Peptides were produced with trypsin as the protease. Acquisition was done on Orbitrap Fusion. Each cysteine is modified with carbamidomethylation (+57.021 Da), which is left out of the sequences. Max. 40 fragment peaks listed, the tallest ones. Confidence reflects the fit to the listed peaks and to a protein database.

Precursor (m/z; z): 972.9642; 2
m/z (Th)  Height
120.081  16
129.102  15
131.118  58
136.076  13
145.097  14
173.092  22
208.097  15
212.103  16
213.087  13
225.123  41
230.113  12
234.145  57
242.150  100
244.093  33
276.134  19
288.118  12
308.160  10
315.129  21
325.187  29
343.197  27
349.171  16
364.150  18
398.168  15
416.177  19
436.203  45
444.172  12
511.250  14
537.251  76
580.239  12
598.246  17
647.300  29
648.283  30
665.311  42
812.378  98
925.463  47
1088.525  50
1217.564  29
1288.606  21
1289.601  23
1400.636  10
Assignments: 120.081 -> immonium F; 129.102 -> y1-H2O; 136.076 -> immonium Y; 145.097 -> int(TA-CO); 173.092 -> int(TA); 212.103 -> int(QT-H2O); 225.123 -> b2-NH3; 230.113 -> int(QT); 234.145 -> y2; 242.150 -> b2; 244.093 -> int(DQ); 276.134 -> int(FQ); 288.118 -> int(TAD); 315.129 -> int(ADQ); 325.187 -> b3-H2O; 343.197 -> b3; 349.171 -> y3; 364.150 -> int(AEY); 416.177 -> int(QTAD); 436.203 -> y4; 444.172 -> int(DQAE); 511.250 -> b5-H2O; 537.251 -> y5; 647.300 -> y6-H2O; 648.283 -> y6-NH3; 665.311 -> y6; 812.378 -> y7; 925.463 -> y8; 1088.525 -> y9; 1217.564 -> y10; 1288.606 -> y11; 1289.601 -> y11 isotope
Best candidate: LQTADQAEYLFQTSDSK
Estimated probability: 0.99
PTMs: none
Calculated mass: 1943.9113 Da
Precursor mass error: +1.3 ppm
Explained intensity: 87%
Bond coverage: 12 of 16
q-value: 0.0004
Order taken from the database: L1-Q2, A4-Q6, S16-K17